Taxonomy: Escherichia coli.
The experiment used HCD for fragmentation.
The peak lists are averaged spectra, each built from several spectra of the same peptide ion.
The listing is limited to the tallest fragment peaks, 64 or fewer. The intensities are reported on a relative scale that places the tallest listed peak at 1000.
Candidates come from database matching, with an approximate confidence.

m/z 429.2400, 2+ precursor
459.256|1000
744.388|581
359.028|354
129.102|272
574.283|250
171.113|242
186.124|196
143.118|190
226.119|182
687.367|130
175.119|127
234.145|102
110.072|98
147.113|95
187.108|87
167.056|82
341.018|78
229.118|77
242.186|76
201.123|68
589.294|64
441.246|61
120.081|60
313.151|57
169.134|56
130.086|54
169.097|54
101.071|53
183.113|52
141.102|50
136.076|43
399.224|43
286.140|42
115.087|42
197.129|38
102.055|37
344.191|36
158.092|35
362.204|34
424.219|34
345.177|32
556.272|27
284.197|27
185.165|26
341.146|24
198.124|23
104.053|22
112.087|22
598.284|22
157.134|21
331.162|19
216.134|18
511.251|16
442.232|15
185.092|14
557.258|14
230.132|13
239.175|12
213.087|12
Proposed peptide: LGIDPQSK
Confidence in the match: 99%
Lower-ranked matches: none close
PTMs: none
Calculated monoisotopic mass: 856.4654 Da
Backbone bonds with an ion: 7 of 7
Protein: Nicotinate phosphoribosyltransferase (pncB, P18133)
Organism: Escherichia coli
Peaks accounted for: 101.07 immonium Q | 129.10 y1-18 | 130.09 y1-17 | 143.12 a2 | 147.11 y1 | 171.11 b2 | 185.09 internal DP-28 | 198.12 internal PQ-28 | 201.12 internal ID-28 | 213.09 internal DP | 216.13 y2-18 | 226.12 internal PQ | 229.12 internal ID | 230.13 y4^2 | 234.15 y2 | 284.20 b3 | 286.14 internal GID | 313.15 internal PQS | 341.15 internal DPQ | 344.19 y6^2 | 345.18 y3-17 | 362.20 y3 | 399.22 b4 | 441.25 y4-18 | 442.23 y4-17 | 459.26 y4 | 556.27 y5-18 | 557.26 y5-17 | 574.28 y5 | 687.37 y6 | 744.39 y7